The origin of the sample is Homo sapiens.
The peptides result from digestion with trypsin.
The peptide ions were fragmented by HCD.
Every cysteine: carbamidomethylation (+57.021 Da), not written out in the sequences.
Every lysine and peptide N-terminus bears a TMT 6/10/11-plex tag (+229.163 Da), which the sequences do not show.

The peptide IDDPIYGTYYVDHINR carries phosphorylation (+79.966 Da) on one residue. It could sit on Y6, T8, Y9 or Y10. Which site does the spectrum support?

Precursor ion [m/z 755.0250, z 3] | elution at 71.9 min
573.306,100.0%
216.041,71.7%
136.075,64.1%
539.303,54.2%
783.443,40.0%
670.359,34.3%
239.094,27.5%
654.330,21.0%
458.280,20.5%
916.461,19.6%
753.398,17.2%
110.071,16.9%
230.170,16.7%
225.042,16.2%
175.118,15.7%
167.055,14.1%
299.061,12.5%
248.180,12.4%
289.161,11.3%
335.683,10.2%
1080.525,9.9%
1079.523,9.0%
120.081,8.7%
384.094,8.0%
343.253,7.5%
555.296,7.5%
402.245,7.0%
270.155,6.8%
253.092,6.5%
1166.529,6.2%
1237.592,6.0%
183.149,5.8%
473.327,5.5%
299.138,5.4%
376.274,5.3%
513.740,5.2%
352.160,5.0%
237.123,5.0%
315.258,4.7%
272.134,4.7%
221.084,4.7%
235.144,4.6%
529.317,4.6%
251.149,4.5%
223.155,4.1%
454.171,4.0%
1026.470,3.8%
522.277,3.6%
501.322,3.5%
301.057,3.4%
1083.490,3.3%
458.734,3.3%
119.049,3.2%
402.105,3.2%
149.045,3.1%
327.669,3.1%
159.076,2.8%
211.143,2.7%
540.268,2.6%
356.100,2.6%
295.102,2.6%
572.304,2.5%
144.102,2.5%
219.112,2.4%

Ion evidence (b6 at 1026.470, b7 at 1083.490 and y10 at 1237.592) fits Y6, not T8. It is Y6, and not Y9, that fits b6 at 1026.470, y8 at 1079.523 and y10 at 1237.592. Fits Y6, not Y10: y7 at 916.461, y8 at 1079.523 and y10 at 1237.592. Modification site Y6, peptide IDDPIY[+79.9663]GTYYVDHINR.

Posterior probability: 0.99
Annotated peaks: 110.071 is H immonium; 136.075 is Y immonium; 159.076 is GT internal; 175.118 is y1; 183.149 is PI-CO internal; 211.143 is PI internal; 216.041 is Y(ph) immonium; 223.155 is HI-CO internal; 230.170 is cleaved tag; 251.149 is HI internal; 253.092 is DH internal; 270.155 is y4++; 272.134 is y2-NH3; 289.161 is y2; 301.057 is Y[+79.9663]G internal; 315.258 is a1; 327.669 is y5++; 343.253 is b1; 352.160 is VDH internal; 384.094 is Y[+79.9663]GT-H2O internal; 402.105 is Y[+79.9663]GT internal; 402.245 is y3; 454.171 is PIY[+79.9663] internal; 458.280 is b2; 458.734 is y7++; 522.277 is y4-NH3; 539.303 is y4; 540.268 is y8++; 555.296 is b3-H2O; 573.306 is b3; 654.330 is y5; 670.359 is b4; 753.398 is y6; 783.443 is b5; 916.461 is y7; 1026.470 is b6; 1079.523 is y8; 1080.525 is y8 isotope; 1083.490 is b7; 1166.529 is b8-H2O; 1237.592 is y10